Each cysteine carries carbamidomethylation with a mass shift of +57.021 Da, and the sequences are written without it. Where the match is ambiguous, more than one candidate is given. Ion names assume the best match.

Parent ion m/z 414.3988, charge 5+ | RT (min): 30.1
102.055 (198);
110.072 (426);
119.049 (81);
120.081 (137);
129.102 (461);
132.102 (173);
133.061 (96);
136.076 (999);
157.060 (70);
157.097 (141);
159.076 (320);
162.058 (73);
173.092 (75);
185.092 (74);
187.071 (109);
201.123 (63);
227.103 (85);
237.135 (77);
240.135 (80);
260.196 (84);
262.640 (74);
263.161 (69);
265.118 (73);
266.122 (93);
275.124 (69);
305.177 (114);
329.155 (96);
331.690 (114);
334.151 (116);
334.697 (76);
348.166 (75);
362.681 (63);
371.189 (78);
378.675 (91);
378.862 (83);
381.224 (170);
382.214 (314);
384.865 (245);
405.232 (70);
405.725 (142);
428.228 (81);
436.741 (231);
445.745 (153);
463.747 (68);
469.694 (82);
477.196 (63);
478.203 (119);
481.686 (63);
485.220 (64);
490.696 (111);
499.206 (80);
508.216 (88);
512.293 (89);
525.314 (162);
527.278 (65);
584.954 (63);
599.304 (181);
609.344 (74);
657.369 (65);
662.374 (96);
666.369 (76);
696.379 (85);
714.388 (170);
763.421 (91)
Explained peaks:
ion	m/z
y1	132.102
y2	260.196
y4	525.314
y4 2+	263.161
y5	662.374
y5 2+	331.690
y6 2+	381.224
y7 2+	445.745
y8 2+	527.278
y10 2+	599.304
y14 3+	584.954
b2	187.071
b6 2+	378.675
b9 2+	508.216
y7-H2O 2+	436.741
b9-H2O 2+	499.206
a2	159.076
VH internal	237.135
HQ internal	266.122
HH internal	275.124
imm. E	102.055
imm. H	110.072
imm. F	120.081
imm. Y	136.076
What it could be:
- DAEFRHDSGYEVHHQKL - confident
PTMs: none
Calculated mass: 2066.9559 Da
Intensity explained: 50%
Cleavages seen: 11 of 16
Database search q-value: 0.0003
From protein: Amyloid-beta precursor protein (APP, P05067)
Position in protein: 672-688
Protein's organism: Homo sapiens

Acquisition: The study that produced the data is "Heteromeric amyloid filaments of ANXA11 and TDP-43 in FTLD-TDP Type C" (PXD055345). The sample material stems from Homo sapiens. Experimental condition: material: prefrontal cortex, sarkosyl-insoluble filament extract; clinical group: FTLD-TDP type C; extract: sarkosyl-insoluble, chymotrypsin digest; fraction: 2. Cleaved with chymotrypsin. The fragmentation method was HCD, and the measurements were made on Q Exactive Plus.